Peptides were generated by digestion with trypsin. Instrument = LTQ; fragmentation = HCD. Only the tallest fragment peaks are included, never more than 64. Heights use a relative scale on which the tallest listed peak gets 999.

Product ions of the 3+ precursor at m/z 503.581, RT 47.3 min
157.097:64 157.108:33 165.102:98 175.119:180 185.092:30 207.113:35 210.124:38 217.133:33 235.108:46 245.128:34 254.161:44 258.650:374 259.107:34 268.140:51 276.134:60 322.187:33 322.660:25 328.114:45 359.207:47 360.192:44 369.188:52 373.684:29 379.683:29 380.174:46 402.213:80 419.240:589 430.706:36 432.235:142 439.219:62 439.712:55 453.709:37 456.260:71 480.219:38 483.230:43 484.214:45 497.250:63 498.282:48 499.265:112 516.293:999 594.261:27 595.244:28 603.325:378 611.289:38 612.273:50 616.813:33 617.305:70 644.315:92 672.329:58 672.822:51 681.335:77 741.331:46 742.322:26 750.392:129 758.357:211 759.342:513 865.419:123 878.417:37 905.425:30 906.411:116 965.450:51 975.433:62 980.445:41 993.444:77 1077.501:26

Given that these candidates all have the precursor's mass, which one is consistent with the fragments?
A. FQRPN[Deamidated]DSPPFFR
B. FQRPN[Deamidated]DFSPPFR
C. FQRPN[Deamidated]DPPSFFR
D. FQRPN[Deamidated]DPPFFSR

Option B, FQRPN[Deamidated]DFSPPFR. Matched b and y ion counts: 14 for A, 22 for B, 14 for C and 13 for D.

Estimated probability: 99%
Assigned peaks:
  157.10 int. SP-28
  157.11 y1-18
  175.12 y1
  185.09 int. SP
  207.11 int. FS-28
  210.12 y3^2+
  217.13 int. PF-28
  235.11 int. FS
  245.13 int. PF
  254.16 int. RP
  258.65 y4^2+
  259.11 b2-17
  276.13 b2
  322.19 y2
  322.66 b5^2+
  328.11 int. PN[Deamidated]D
  369.19 int. RPN[Deamidated]
  380.17 b6^2+
  402.21 y3-17
  419.24 y3
  432.24 b3
  453.71 b7^2+
  484.21 int. RPN[Deamidated]D
  497.25 int. QRPN[Deamidated]
  498.28 y4-18
  499.27 y4-17
  516.29 y4
  603.33 y5
  617.31 y10^2+
  644.32 b5
  672.33 y11-18^2+
  672.82 y11-17^2+
  681.34 y11^2+
  741.33 b6-18
  742.32 b6-17
  750.39 y6
  759.34 b6
  865.42 y7
  878.42 a7
  906.41 b7
  965.45 a8
  975.43 b8-18
  980.45 y8
  993.44 b8
  1077.50 y9